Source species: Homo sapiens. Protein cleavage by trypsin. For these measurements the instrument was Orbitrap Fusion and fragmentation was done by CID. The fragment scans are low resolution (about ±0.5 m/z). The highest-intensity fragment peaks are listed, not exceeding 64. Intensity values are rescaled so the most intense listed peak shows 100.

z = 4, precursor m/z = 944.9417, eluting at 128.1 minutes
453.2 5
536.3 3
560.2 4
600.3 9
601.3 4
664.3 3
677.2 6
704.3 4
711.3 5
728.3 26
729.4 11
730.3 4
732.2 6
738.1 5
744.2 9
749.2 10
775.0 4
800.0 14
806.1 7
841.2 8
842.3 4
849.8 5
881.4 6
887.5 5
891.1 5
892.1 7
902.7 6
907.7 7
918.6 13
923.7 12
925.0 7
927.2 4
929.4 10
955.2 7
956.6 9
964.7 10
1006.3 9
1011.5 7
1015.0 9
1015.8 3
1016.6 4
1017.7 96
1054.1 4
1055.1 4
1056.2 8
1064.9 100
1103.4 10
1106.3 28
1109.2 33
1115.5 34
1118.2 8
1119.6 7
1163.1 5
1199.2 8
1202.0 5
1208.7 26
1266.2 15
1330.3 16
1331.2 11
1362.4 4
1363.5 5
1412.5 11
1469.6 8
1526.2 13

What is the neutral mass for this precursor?
Taking the proton mass 1.00728 off the m/z and then multiplying by 4 gives 3775.738 Da.

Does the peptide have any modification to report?
Yes, list a TMT 6/10/11-plex tag on the N-terminus, a TMT 6/10/11-plex tag on K8 and oxidation on M23.

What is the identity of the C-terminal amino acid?
Arginine, symbol R.

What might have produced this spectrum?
{"(tmt)-QQFVEYDK(tmt)NSDDTVTWDEYNIQM(ox)YDR": "99%"}

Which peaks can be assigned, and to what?
b_14^2: 1064.9
b_15^2: 1115.5
b_15-H2O^2: 1106.3
y_5: 728.3
b_18^2: 1330.3
y_20^3: 918.6
y_5 isotope: 729.4
b_12^2: 964.7
b_8^2: 749.2
b_13^2: 1015.0
y_4: 600.3
b_16-H2O^2: 1199.2
y_6: 841.2
b_9^2: 806.1
b_4: 732.2
y_3: 453.2
y_5-NH3: 711.3
y_6 isotope: 842.3
y_4 isotope: 601.3
y_11^2: 775.0
y_10: 1362.4

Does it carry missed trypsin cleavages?
n = 1; after K8.

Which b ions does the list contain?
b4, b8, b9, b12, b13, b14, b15 and b18.

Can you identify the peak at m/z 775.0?
The ion y_11^2 gives the peak at m/z 775.0; it corresponds to the last 11 residues (WDEYNIQMYDR), charge 2+.

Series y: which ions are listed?
y3, y4, y5, y6, y10, y11 and y20.